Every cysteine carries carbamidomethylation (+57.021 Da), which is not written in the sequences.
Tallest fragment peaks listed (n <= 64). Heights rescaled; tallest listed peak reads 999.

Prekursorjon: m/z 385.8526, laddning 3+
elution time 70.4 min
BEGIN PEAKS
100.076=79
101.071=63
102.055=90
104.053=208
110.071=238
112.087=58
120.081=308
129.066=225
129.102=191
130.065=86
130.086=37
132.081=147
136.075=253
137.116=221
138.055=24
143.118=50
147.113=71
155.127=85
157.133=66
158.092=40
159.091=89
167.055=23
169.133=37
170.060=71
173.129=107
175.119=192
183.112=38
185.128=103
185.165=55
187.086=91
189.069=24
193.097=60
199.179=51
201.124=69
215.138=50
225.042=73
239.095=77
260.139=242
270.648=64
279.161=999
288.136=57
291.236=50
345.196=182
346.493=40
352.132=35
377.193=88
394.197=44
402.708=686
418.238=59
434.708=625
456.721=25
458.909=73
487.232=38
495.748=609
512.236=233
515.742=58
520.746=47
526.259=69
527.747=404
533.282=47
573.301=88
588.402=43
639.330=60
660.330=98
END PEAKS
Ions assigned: {"y1": 175.12, "y5 2+": 377.19, "y6 2+": 434.71, "y7 2+": 527.75, "b2": 288.14, "y1-NH3": 158.09, "y4-CH4SO": 533.28, "y5-CH4SO 2+": 345.20, "y6-CH4SO 2+": 402.71, "y7-CH4SO 2+": 495.75, "a2": 260.14, "Q immonium": 101.07, "M immonium": 104.05, "R-NH3 immonium": 112.09, "F immonium": 120.08, "W immonium": 159.09}
First choice: TWDRFQM(+15.99)R
Match probability: 95%
Chemical formula: C50H74N16O14S; Monoisotopic mass: 1154.5291 Da; Precursor mass error: +5.9 ppm; Intensity explained: 44%; Backbone bonds with an ion: 4 of 7; From protein: Small ribosomal subunit protein uS10 (RPS20, P60866); Protein positions: 76-83; Neutral mass: 1154.536 Da

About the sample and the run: Source organism: Homo sapiens. Experimental condition: material: prostate tissue (FFPE radical prostatectomy); extract: whole cell protein extract, SAX fractionated; method: Super-SILAC spike-in reference, Q Exactive. Protease used: trypsin. Fragmentation: HCD.